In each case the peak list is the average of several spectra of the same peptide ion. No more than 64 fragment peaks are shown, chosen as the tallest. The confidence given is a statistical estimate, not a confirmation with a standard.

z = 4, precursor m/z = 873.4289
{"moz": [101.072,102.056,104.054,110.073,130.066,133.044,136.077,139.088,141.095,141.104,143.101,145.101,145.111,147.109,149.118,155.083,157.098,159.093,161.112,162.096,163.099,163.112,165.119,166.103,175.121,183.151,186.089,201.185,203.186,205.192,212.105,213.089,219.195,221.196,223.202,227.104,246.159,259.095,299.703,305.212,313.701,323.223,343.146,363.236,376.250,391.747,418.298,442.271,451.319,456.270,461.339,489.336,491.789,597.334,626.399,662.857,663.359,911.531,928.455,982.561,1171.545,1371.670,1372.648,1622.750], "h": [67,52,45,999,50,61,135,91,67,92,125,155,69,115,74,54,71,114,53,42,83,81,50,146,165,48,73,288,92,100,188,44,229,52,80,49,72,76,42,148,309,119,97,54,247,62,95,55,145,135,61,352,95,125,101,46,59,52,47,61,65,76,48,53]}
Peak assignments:
102.056: Imm-E
104.054: Imm-M
110.073: Imm-H
133.044: Imm-C(cam)
136.077: Imm-Y
157.098: internal-VG
159.093: Imm-W
175.121: y1
212.105: internal-PN
246.159: y2
305.212: cleaved tag
313.701: b3(2+)
343.146: internal-PNM
363.236: b4(2+)
376.250: b1
391.747: b5(2+)
456.270: b6(2+)
461.339: a2
489.336: b2
491.789: b7(2+)
597.334: b9(2+)
626.399: b3
662.857: b10(2+)
663.359: b10(2+)+i
911.531: b6
928.455: y7
982.561: b7
1171.545: y9
1371.670: y11
1622.750: y14
Best candidate: [iTRAQ8plex]-ALHVGEAPNMVVC[Carbamidomethyl]WGGHSINENEYLYAR (confidence 0.99)
Molecular formula: C147[13C]7H232N43[15N]O45S2; Theoretical neutral mass: 3489.6865 Da; Bond coverage: 15 of 27; Protein: Pyrimidine/purine nucleotide 5'-monophosphate nucleosidase (ppnN, P0ADR8); Taxon: Escherichia coli

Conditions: The biological source of the sample is Escherichia coli. The method of fragmentation was HCD.